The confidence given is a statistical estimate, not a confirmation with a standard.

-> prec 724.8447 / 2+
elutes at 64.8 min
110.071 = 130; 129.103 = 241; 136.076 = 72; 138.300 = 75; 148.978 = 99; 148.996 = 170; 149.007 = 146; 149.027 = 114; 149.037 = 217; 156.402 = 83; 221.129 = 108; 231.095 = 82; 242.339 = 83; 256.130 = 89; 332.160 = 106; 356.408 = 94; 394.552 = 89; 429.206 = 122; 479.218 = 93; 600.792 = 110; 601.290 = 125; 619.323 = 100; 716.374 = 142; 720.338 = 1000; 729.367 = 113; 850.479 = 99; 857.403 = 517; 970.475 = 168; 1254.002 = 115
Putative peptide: FTTEIHPSC[Carboxymethyl]VTR
Confidence: 0.90
Molecular formula: C62H97N17O21S
Monoisotopic mass: 1447.6766 Da
Matched intensity: 55%
Protein match: Ephrin type-A receptor 2 (EPHA2, P29317)
Position in protein: 604-615
Protein's organism: Homo sapiens
Measured neutral mass: 1447.675 Da
Order taken from the database: F1-T2, T3-E4, P7-R12
Fragment ions: 720.338 -> y6+, 857.403 -> y7+, 429.206 -> y7++, 970.475 -> y8+, 600.792 -> y10++, 479.218 -> b4+, 729.367 -> b6+, 332.160 -> b3-H2O+, 221.129 -> a2+, 110.071 -> imm(H), 601.290 -> y10++ iso1

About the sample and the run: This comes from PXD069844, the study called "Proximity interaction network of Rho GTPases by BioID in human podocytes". The material is from Homo sapiens. Sample details: material: immortalized podocytes, streptavidin pulldown; treatment: BioID bait Cdc42; genotype: wild type. The proteins underwent trypsin digestion. Spectrometer: Orbitrap Fusion.